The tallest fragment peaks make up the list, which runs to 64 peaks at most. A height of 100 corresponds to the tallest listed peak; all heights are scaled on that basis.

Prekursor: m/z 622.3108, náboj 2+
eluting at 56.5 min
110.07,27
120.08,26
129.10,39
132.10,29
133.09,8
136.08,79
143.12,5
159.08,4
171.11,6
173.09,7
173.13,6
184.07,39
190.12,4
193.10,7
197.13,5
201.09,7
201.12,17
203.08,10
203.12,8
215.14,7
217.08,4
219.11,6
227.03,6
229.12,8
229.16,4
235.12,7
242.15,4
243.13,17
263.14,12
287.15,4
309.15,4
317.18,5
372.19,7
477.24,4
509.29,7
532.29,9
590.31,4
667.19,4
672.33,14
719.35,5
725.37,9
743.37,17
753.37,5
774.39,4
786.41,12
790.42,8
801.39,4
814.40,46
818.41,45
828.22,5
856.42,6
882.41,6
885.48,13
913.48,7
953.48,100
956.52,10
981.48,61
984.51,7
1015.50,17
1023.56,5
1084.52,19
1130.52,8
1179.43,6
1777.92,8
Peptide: VEFRQTGYML
Probability correct: 0.99
Alternative assignments: n/a
Formula: C56H86N14O16S; Explained intensity: 46%; Bond coverage: 5 of 9; Order not shown by the fragments: V1-E2, F3-R4, Q5-G7
Assignments:
  120.08 immonium F
  132.10 y_1
  136.08 immonium Y
  201.12 a_2
  229.12 b_2
  263.14 y_2
  532.29 b_4
  790.42 a_7
  801.39 b_7-17
  818.41 b_7
  953.48 a_8
  981.48 b_8
  1015.50 y_8

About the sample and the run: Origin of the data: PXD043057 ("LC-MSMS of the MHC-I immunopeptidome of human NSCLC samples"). Origin (species): Homo sapiens. These are peptides measured without any protease digest. MS/MS acquired on orbitrap.